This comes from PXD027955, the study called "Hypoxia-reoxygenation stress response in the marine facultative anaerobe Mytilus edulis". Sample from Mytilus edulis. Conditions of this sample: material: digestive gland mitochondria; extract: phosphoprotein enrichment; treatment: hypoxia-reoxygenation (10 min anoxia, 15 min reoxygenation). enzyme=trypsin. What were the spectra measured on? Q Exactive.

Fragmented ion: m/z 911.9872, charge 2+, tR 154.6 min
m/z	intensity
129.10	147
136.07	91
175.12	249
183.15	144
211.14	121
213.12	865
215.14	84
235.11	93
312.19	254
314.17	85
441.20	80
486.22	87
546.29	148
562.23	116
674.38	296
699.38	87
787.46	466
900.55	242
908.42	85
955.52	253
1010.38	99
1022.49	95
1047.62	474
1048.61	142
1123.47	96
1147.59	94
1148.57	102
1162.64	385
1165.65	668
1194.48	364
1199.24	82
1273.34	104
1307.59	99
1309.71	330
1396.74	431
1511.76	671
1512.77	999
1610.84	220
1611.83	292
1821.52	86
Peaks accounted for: 175.12 (y1); 546.29 (y4); 674.38 (y5); 787.46 (y6); 900.55 (y7); 1047.62 (y8); 1162.64 (y9); 1309.71 (y10); 1396.74 (y11); 1511.76 (y12); 1610.84 (y13); 213.12 (b2); 312.19 (b3); 235.11 (internal SF); 314.17 (internal VVD); 1512.77 (y12 iso1)
Proposed sequence: (+42.01)-AVVDSFDFLLKELER
Certainty: fairly confident, 90%
Mods: acetylation on the N-terminus
Elemental formula: C84H131N19O26
Monoisotopic mass: 1821.9513 Da
Mass error: +4.7 ppm
Matched intensity: 63%
From protein: Hydroxysteroid dehydrogenase-like protein 1,Very-long-chain 3-oxoacyl-CoA reductase,Very-long-chain 3-oxoacyl-CoA reductase-B,Inactive hydroxysteroid dehydrogenase-like protein 1 (MEDL_39692, A0A8S3T7W0)
Position in protein: 2-16
Species: Mytilus edulis
Precursor neutral mass: 1821.960 Da
Stretches of unproven order: A1-V2, E12-E14